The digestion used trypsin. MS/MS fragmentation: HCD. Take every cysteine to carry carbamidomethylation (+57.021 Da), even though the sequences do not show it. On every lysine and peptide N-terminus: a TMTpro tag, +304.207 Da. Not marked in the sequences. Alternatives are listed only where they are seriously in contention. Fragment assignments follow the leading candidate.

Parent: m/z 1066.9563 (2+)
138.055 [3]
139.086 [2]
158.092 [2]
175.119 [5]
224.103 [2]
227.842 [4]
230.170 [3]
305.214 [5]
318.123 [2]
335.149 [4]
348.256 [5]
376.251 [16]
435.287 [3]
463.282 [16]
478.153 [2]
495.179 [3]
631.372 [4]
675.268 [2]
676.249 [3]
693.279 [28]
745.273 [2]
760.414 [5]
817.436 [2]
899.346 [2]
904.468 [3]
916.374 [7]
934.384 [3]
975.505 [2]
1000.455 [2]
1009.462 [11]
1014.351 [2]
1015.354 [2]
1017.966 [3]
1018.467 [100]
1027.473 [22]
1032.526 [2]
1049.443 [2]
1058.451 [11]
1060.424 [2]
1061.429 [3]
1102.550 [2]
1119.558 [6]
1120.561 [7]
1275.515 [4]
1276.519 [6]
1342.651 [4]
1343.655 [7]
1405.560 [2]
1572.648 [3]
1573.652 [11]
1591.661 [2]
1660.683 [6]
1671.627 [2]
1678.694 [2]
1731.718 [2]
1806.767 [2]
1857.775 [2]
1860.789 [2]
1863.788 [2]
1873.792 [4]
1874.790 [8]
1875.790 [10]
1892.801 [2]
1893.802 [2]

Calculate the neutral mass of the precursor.
From (m/z − 1.00728) × 2 we get 2131.898 Da.

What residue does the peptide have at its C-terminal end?
The residue is arginine (R).

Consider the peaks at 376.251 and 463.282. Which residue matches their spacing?
The two peaks differ by 87.031; this matches serine (S), residue mass 87.032.

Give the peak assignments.
175.119	y_1
335.149	y_2
495.179	y_3
693.279	y_5
1014.351	y_8
376.251	b_1
463.282	b_2
631.372	b_4
760.414	b_5
817.436	b_6
904.468	b_7
975.505	b_8
1032.526	b_9
1119.558	b_10
158.092	y_1-NH3
318.123	y_2-NH3
478.153	y_3-NH3
675.268	y_5-H2O
676.249	y_5-NH3
916.374	y_8-H3PO4
1060.424	y_10-H3PO4
1275.515	y_13-H3PO4
1572.648	y_16-H3PO4
1342.651	b_13-H3PO4
348.256	a_1
435.287	a_2
1017.966	p-H3PO4++
1058.451	p-NH3++
305.214	tag ion
1015.354	y_8 M+1
1120.561	b_10 M+1
1343.655	b_13-H3PO4 M+1

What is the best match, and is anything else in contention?
ASPAEGSAGSPGS[Phospho]PTCCR (prob. 0.99)

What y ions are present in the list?
y1, y2, y3, y5 and y8.

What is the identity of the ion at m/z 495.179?
For m/z 495.179, the assignment is y_3: the last 3 residues (CCR), charge 1+.